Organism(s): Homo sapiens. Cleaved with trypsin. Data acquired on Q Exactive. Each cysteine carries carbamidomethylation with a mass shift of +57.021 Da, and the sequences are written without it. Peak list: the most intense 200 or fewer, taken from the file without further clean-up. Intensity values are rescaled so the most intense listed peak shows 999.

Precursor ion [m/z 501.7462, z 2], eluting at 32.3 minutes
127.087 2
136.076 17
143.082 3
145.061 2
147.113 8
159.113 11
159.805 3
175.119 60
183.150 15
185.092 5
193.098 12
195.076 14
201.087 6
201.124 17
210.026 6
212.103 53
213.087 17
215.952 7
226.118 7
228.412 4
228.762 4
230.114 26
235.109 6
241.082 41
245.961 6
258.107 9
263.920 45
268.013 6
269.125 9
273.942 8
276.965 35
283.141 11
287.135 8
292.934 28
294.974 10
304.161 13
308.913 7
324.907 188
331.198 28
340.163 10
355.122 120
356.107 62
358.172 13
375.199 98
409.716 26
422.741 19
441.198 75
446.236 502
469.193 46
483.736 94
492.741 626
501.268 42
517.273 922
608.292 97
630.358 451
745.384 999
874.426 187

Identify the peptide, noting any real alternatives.
QEDLAAAER (0.99)

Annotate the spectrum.
175.119 [y1]; 304.161 [y2]; 375.199 [y3]; 446.236 [y4]; 517.273 [y5]; 630.358 [y6]; 745.384 [y7]; 874.426 [y8]; 258.107 [b2]; 287.135 [y2-NH3]; 358.172 [y3-NH3]; 241.082 [b2-NH3]; 355.122 [b3-H2O]; 356.107 [b3-NH3]; 469.193 [b4-NH3]; 230.114 [a2]; 492.741 [prec-H2O^2+]; 143.082 [internal AA]; 201.087 [internal AE]

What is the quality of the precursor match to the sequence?
The calculated m/z is 501.7462, so the error is +0.1 ppm.

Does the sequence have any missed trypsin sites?
Count: 0.